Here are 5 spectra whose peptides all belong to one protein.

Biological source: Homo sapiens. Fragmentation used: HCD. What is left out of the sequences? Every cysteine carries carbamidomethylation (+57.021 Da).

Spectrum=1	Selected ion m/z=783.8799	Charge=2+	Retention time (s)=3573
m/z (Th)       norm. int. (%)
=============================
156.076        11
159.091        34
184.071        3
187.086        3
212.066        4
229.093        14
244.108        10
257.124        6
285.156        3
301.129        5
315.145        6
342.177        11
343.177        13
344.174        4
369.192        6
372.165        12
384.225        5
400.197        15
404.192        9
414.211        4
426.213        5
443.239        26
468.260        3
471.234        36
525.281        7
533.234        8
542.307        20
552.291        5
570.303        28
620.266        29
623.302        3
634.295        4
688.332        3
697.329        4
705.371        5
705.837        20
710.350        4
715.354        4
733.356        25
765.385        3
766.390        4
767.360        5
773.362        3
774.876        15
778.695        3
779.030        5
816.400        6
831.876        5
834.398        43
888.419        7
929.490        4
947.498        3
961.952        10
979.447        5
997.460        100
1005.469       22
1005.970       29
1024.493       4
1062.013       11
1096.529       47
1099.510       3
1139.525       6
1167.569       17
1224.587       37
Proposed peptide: VGWGAVYTLSEFTH
Confidence: 99%
Assigned peaks: 156.08 y1 | 257.12 y2 | 404.19 y3 | 533.23 y4 | 620.27 y5 | 997.46 y8 | 1096.53 y9 | 1167.57 y10 | 1224.59 y11 | 705.84 y12²⁺ | 343.18 b3 | 400.20 b4 | 471.23 b5 | 570.30 b6 | 947.50 b9 | 979.45 y8-H2O | 552.29 b6-H2O | 715.35 b7-H2O | 816.40 b8-H2O | 929.49 b9-H2O | 443.24 a5 | 542.31 a6 | 774.88 precursor-H2O²⁺ | 244.11 internal GW | 301.13 internal GWG | 315.15 internal WGA | 372.17 internal GWGA | 414.21 internal WGAV | 159.09 immonium W

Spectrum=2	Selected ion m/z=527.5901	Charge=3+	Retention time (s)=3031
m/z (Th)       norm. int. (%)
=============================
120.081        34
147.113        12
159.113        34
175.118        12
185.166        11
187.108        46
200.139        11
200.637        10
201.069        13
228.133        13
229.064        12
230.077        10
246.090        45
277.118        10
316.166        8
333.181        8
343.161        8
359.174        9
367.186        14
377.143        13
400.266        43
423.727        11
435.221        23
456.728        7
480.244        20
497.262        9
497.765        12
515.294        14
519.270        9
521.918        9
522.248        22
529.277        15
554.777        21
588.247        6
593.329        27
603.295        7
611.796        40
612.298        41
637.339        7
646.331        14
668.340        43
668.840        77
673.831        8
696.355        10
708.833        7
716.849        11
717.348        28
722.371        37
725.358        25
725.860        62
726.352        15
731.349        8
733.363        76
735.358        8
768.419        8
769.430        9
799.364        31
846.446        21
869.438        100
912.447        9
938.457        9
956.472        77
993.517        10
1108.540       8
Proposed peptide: MNLNDFISMDPKVG
Confidence: 90%
Assigned peaks: 400.27 y4 | 200.64 y4²⁺ | 515.29 y5 | 646.33 y6 | 733.36 y7 | 367.19 y7²⁺ | 846.45 y8 | 423.73 y8²⁺ | 993.52 y9 | 497.26 y9²⁺ | 1108.54 y10 | 554.78 y10²⁺ | 611.80 y11²⁺ | 668.34 y12²⁺ | 725.36 y13²⁺ | 246.09 b2 | 359.17 b3 | 588.25 b5 | 603.30 y11-NH3²⁺ | 716.85 y13-NH3²⁺ | 229.06 b2-NH3 | 521.92 precursor-NH3³⁺ | 120.08 immonium F | 612.30 y11²⁺+i

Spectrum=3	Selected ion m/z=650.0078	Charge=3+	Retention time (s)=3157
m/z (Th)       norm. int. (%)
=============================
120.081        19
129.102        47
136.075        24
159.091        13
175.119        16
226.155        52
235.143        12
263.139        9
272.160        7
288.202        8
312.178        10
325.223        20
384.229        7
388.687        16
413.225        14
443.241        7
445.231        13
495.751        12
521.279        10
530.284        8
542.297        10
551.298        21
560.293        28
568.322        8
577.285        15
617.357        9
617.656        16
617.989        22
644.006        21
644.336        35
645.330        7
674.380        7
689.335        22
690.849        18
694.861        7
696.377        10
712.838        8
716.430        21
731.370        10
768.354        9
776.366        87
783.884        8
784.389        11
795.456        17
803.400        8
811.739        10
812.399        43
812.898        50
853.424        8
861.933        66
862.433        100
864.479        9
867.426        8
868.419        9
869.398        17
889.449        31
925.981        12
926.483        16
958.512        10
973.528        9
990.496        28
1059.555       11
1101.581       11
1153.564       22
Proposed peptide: PKVGWGAVYTLSEFTHR
Confidence: 99%
Assigned peaks: 175.12 y1 | 312.18 y2 | 413.23 y3 | 560.29 y4 | 689.34 y5 | 776.37 y6 | 388.69 y6²⁺ | 889.45 y7 | 445.23 y7²⁺ | 990.50 y8 | 495.75 y8²⁺ | 1153.56 y9 | 577.29 y9²⁺ | 690.85 y12²⁺ | 783.88 y13²⁺ | 812.40 y14²⁺ | 861.93 y15²⁺ | 925.98 y16²⁺ | 617.66 y16³⁺ | 226.16 b2 | 325.22 b3 | 568.32 b5 | 696.38 b7 | 795.46 b8 | 958.51 b9 | 1059.56 b10 | 530.28 b10²⁺ | 694.86 b13²⁺ | 803.40 y14-H2O²⁺ | 853.42 y15-NH3²⁺ | 551.30 b5-NH3 | 521.28 b10-H2O²⁺ | 644.01 precursor-H2O³⁺ | 644.34 precursor-NH3³⁺ | 235.14 internal VY-CO | 263.14 internal VY | 120.08 immonium F | 136.08 immonium Y | 159.09 immonium W | 617.99 y16³⁺+i | 784.39 y13²⁺+i | 812.90 y14²⁺+i | 862.43 y15²⁺+i | 926.48 y16²⁺+i

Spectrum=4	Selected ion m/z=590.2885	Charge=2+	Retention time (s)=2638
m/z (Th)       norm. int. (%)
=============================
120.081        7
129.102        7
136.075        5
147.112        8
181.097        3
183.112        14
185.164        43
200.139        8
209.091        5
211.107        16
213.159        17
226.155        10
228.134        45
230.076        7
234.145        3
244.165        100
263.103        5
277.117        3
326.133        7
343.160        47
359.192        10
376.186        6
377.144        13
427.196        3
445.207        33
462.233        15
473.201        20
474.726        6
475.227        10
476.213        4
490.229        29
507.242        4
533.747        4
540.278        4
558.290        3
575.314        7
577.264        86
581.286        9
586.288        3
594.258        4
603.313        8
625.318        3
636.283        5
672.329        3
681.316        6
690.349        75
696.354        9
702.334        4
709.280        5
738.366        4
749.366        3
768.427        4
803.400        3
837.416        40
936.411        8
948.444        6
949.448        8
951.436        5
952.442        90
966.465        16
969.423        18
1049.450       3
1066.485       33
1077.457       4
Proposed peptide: LNDFISMDPK
Confidence: 99%
Assigned peaks: 147.11 y1 | 244.17 y2 | 359.19 y3 | 577.26 y5 | 837.42 y7 | 952.44 y8 | 1066.49 y9 | 533.75 y9²⁺ | 228.13 b2 | 343.16 b3 | 490.23 b4 | 603.31 b5 | 690.35 b6 | 936.41 b8 | 129.10 y1-H2O | 226.16 y2-H2O | 1049.45 y9-NH3 | 211.11 b2-NH3 | 326.13 b3-NH3 | 473.20 b4-NH3 | 586.29 b5-NH3 | 672.33 b6-H2O | 200.14 a2 | 462.23 a4 | 575.31 a5 | 581.29 precursor-H2O²⁺ | 230.08 internal ND | 263.10 internal DF | 376.19 internal DFI | 377.14 internal NDF | 120.08 immonium F

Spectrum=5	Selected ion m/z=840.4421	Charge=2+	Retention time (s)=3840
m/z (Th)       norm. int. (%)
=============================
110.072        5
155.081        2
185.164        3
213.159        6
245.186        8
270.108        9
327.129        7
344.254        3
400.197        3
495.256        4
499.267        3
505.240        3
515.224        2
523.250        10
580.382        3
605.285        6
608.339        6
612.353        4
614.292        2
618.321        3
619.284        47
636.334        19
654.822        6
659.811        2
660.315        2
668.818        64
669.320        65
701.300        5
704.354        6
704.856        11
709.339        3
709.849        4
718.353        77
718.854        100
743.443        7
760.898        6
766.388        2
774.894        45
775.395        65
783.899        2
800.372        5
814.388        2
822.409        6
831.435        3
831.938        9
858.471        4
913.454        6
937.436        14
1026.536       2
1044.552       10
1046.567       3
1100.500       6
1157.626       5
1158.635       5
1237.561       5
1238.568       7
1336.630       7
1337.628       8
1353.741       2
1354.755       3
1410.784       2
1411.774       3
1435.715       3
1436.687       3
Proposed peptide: PGDGPVIWDYHVVLL
Confidence: 99%
Assigned peaks: 245.19 y2 | 344.25 y3 | 580.38 y5 | 743.44 y6 | 858.47 y7 | 1044.55 y8 | 1157.63 y9 | 1410.78 y12 | 155.08 b2 | 270.11 b3 | 327.13 b4 | 523.25 b6 | 636.33 b7 | 822.41 b8 | 937.44 b9 | 1100.50 b10 | 1237.56 b11 | 619.28 b11²⁺ | 1336.63 b12 | 668.82 b12²⁺ | 718.35 b13²⁺ | 774.89 b14²⁺ | 1026.54 y8-H2O | 505.24 b6-H2O | 618.32 b7-H2O | 659.81 b12-H2O²⁺ | 495.26 a6 | 608.34 a7 | 831.44 precursor-H2O²⁺ | 185.16 internal VI-CO | 213.16 internal VI | 400.20 internal YHV | 499.27 internal YHVV | 515.22 internal DYHV | 110.07 immonium H | 660.32 b12-H2O²⁺+i | 669.32 b12²⁺+i | 718.85 b13²⁺+i | 775.40 b14²⁺+i | 1158.64 y9+i | 1238.57 b11+i | 1337.63 b12+i

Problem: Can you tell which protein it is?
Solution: Protein N-terminal glutamine amidohydrolase (NTAQ1, Q96HA8).

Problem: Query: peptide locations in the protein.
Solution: PGDGPVIWDYHVVLL (71-85), MNLNDFISMDPKVG (173-186), LNDFISMDPK (175-184), PKVGWGAVYTLSEFTHR (183-199), VGWGAVYTLSEFTH (185-198).

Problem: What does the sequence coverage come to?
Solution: 20%, that is 42 of 205 residues.